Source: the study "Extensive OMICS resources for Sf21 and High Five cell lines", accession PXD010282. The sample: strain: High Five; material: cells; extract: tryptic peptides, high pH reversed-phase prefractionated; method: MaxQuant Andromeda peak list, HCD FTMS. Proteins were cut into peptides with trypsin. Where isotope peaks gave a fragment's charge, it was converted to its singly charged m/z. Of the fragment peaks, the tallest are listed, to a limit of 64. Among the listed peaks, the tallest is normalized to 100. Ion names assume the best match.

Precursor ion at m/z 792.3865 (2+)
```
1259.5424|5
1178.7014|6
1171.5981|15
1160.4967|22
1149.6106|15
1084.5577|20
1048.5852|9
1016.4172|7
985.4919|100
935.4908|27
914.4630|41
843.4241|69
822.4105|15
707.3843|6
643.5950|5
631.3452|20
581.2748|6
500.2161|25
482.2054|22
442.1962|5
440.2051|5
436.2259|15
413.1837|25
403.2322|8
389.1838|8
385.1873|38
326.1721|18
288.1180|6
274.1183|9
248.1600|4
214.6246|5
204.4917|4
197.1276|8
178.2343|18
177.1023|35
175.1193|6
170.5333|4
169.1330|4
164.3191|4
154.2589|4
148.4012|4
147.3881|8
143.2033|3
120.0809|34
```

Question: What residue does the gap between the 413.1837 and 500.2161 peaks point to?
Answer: The residue mass of serine (S) is 87.0320, which matches the gap of 87.0324.

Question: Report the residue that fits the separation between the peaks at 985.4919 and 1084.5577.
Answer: Spacing 99.0658 -> valine (V), residue mass 99.0684.

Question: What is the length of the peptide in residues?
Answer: Length: 15 residues.

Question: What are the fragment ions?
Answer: 120.0809 immonium F, 175.1193 y1, 326.1721 int(PDL), 385.1873 a4, 389.1838 int(PGFS), 403.2322 y3, 413.1837 b4, 482.2054 b5-H2O, 500.2161 b5, 581.2748 b6-H2O, 631.3452 y5, 843.4241 y7, 914.4630 y8, 985.4919 y9, 1084.5577 y10, 1171.5981 y11

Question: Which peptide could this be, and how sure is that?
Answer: (pyro)-QPGFSVAAPDLDEVR
Conf.: very high, 99%

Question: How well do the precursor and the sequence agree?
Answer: Theoretical m/z 792.3886; mass error -2.7 ppm.

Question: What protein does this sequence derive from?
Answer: ADP-ribosylation factor GTPase-activating protein 3 (LOC113500324, A0A7E5W8B3, Trichoplusia ni), residues 447 to 461.

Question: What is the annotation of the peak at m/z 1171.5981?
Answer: mz=1171.5981; ion=y11; description=the last 11 residues (SVAAPDLDEVR), charge 1+